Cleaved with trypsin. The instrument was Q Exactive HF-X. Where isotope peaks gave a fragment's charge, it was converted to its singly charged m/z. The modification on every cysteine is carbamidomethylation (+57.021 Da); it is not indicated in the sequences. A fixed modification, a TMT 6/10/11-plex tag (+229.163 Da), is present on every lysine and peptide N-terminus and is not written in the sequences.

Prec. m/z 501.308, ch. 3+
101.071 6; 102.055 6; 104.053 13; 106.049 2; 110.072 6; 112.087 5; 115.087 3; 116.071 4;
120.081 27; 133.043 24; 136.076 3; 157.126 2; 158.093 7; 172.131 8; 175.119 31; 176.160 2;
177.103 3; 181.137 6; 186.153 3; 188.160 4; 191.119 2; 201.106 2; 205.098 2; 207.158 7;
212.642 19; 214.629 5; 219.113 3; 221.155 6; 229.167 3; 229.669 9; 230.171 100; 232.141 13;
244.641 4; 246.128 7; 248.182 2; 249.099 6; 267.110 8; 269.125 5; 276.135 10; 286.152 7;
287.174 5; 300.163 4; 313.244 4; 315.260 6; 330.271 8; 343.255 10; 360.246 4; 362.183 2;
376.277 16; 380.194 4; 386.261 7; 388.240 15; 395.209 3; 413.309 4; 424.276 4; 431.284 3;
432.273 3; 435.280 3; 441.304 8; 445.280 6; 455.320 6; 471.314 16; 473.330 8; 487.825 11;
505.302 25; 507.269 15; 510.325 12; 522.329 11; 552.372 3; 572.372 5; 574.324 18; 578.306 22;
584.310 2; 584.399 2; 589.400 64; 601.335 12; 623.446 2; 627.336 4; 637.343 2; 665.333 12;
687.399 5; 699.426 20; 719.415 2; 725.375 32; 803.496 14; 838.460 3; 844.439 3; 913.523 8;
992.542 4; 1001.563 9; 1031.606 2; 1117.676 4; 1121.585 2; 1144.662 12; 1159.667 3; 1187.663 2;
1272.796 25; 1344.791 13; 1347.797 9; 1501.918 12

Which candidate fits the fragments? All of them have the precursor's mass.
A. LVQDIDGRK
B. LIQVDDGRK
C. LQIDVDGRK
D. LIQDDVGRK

Answer: C
Totals of matched b and y ions: 5 for A, 6 for B, 10 for C and 8 for D.

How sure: near certain
Assignments:
| m/z | ion |
|---|---|
| 101.071 | immonium Q |
| 112.087 | immonium R-NH3 |
| 230.171 | cleaved tag |
| 315.260 | a1+ |
| 343.255 | b1+ |
| 376.277 | y1+ |
| 471.314 | b2+ |
| 572.372 | y3-NH3+ |
| 584.399 | b3+ |
| 589.400 | y3+ |
| 687.399 | y4-NH3+ |
| 699.426 | b4+ |
| 803.496 | y5+ |
| 913.523 | b6+ |
| 1031.606 | y7+ |
| 1159.667 | y8+ |
| 1501.918 | p+ |